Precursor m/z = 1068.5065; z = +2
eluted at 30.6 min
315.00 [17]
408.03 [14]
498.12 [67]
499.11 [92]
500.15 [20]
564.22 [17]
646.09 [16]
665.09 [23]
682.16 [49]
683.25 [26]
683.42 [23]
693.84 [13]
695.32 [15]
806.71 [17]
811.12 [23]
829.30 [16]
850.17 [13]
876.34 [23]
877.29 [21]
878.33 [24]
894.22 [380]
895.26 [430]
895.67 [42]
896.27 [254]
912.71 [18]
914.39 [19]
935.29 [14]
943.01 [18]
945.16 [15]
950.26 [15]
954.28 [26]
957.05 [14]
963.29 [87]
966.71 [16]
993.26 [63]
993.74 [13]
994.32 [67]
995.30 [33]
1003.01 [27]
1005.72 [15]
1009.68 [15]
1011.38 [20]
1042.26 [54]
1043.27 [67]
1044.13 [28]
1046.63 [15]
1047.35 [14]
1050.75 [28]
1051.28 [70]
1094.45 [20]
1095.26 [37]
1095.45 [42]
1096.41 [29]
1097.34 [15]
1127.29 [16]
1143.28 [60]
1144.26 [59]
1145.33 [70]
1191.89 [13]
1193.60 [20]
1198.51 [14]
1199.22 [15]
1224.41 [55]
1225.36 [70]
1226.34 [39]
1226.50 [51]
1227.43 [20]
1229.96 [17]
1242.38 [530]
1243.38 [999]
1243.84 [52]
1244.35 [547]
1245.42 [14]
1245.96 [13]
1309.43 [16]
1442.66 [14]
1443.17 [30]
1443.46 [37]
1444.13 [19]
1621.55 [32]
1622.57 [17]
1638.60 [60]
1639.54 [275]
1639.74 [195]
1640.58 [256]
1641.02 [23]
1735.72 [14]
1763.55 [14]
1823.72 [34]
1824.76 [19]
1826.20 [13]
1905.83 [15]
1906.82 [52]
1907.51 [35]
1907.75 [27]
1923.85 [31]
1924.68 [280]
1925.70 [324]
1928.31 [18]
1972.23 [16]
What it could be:
* HYTNPSQDVTVPCPVPSTPP (90%)
Modified residues: none
Share of listed intensity explained: 23%
Protein match: Immunoglobulin heavy constant alpha 1 (IGHA1, P01876)
Location: 89-108
Measured neutral mass: 2134.998 Da
Cleavage: one end was not made by the enzyme
Ion assignments: b(4)-NH3 (499.11); b(4)-NH3 13C (500.15); b(6)-H2O (682.16); b(7)-NH3 (811.12); y(9)-H2O (876.34); y(9) (894.22); y(10) (993.26); b(9) (1042.26); b(10) (1143.28); b(11)-H2O (1224.41); b(11)-NH3 (1225.36); b(11)-NH3 13C (1226.34); b(11) (1242.38); b(15)-NH3 (1621.55); b(15)-NH3 13C (1622.57); b(15) (1638.60); b(18)-NH3 (1906.82); b(18) (1923.85)

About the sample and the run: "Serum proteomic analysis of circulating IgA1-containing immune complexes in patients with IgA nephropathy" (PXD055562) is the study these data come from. organism=Homo sapiens. Protein cleavage by trypsin. MS2 spectra: CID, acquired on LTQ Orbitrap Velos. Fragments were measured at unit resolution, so match them within 0.5 m/z.